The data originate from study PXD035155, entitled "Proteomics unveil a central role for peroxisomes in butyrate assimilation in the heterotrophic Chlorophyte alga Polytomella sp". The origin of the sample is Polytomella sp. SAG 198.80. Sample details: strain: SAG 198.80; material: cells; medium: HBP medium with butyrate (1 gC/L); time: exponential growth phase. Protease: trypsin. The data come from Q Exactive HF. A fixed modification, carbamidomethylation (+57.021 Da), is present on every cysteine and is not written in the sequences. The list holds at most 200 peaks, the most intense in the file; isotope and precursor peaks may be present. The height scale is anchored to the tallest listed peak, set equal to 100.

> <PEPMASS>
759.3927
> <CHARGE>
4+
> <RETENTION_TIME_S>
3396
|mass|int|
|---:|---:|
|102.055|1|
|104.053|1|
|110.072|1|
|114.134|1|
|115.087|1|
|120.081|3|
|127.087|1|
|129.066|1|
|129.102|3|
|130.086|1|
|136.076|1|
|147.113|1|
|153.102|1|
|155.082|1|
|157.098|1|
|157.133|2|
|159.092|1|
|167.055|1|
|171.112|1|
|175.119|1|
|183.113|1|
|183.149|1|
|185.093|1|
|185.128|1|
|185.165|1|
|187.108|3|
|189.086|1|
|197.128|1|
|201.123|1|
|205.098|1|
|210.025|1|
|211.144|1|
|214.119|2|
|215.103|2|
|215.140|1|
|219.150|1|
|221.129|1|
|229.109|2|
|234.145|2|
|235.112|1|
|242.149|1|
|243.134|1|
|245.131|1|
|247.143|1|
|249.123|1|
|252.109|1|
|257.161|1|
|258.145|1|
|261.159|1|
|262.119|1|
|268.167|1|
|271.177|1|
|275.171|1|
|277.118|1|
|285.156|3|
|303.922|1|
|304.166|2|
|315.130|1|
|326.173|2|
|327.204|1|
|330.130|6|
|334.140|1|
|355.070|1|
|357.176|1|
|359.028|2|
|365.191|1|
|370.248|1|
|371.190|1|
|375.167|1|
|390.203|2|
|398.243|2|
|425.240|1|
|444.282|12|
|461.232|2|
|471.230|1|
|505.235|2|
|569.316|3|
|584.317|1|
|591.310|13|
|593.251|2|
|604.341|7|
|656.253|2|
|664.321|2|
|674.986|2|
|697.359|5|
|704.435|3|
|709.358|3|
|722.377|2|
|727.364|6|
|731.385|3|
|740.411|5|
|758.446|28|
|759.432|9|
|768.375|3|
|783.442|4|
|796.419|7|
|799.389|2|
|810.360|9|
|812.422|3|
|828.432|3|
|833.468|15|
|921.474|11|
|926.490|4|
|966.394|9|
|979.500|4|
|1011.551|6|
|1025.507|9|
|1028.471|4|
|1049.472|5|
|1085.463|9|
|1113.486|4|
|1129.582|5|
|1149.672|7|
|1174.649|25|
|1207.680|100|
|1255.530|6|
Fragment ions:
147.113: y1 +K
234.145: y2 +S
444.282: y4 +PL
704.435: y6 +LF
833.468: y7 +E
1174.649: y10 +PMI
727.364: y25++++
375.167: b3 +KDM
966.394: b8
1255.530: b11 +FAA
810.360: b14++ +LHN
129.102: y1-H2O
130.086: y1-NH3
334.140: int(DFA)
365.191: int(LHN)
390.203: int(ELF)
471.230: int(PMIE)
731.385: int(PMIELF)
102.055: Imm-E
104.053: Imm-M
110.072: Imm-H
120.081: Imm-F
Matches:
- KDMTDM[Oxidation]LDFAALHNIKPMIELFPLSK (confidence 50%)
- KDM[Oxidation]TDMLDFAALHNIKPMIELFPLSK (confidence 40%)
Protein match: Alcohol dehydrogenase-like C-terminal domain-containing protein (PPAR00522_LOCUS15429, A0A7S0V6N0) | Protein positions: 113-138 | Observed mass: 3033.542 Da